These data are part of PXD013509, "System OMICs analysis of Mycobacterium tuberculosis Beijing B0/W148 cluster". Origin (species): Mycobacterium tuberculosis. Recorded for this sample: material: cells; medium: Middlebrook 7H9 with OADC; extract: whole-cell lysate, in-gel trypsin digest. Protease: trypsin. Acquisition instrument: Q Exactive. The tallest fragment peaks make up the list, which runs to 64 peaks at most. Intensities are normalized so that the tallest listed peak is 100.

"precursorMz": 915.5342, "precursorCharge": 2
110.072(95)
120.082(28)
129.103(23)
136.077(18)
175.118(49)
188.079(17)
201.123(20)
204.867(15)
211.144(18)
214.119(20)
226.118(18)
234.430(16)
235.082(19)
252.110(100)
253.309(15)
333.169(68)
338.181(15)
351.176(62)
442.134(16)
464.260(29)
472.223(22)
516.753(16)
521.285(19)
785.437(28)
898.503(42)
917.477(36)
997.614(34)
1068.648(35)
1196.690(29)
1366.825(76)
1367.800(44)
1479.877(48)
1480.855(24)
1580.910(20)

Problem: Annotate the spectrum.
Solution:
| m/z | ion |
|---|---|
| 175.12 | y1 +R |
| 785.44 | y7 |
| 997.61 | y9 +VL |
| 1068.65 | y10 +A |
| 1196.69 | y11 +Q |
| 1366.83 | y13 +GL |
| 1479.88 | y14 +L |
| 252.11 | b2 +HN |
| 351.18 | b3 +V |
| 464.26 | b4 +L |
| 521.29 | b5 +G |
| 235.08 | b2-NH3 |
| 333.17 | b3-H2O |
| 211.14 | LP internal |
| 214.12 | NV internal |
| 110.07 | H immonium |

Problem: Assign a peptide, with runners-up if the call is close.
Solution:
1) HNVLGLQAVLPTGEIIR (confidence 99%)